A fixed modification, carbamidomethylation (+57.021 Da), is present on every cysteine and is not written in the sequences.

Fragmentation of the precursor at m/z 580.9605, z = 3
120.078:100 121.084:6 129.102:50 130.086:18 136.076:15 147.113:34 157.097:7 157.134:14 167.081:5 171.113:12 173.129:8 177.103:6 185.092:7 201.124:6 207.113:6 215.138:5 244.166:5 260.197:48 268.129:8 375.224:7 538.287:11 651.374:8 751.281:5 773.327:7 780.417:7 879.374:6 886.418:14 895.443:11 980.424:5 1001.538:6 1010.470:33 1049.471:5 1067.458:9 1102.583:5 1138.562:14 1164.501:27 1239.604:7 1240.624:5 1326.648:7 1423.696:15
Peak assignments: 129.102 is y1-H2O, 130.086 is y1-NH3, 136.076 is imm(Y), 147.113 is y1, 157.097 is internal PS-CO, 167.081 is internal PS-H2O, 171.113 is b2, 185.092 is internal PS, 260.197 is y2, 375.224 is y3, 538.287 is y4, 651.374 is y5, 780.417 is y6, 895.443 is y7, 1010.470 is y8, 1138.562 is y9, 1239.604 is y10, 1326.648 is y11, 1423.696 is y12
Likeliest peptide: LGFPSTKDDELYDIK
Probability: 99%
Next best: none close
Molecular formula: C79H121N17O27; Explained intensity: 55%; Bond coverage: 13 of 14; Protein match: DUF5736 domain-containing protein (A0A3Q0KQF3); Measured neutral mass: 1739.860 Da; Order not shown by the fragments: L1-G2

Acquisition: Material from Schistosoma mansoni was analysed. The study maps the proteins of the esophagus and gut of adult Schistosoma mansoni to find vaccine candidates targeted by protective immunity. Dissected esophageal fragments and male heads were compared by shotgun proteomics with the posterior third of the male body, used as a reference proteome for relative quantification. Recorded for this sample: material: esophageal fragment; time: adult, 45 days after mouse infection. Proteins were digested with trypsin.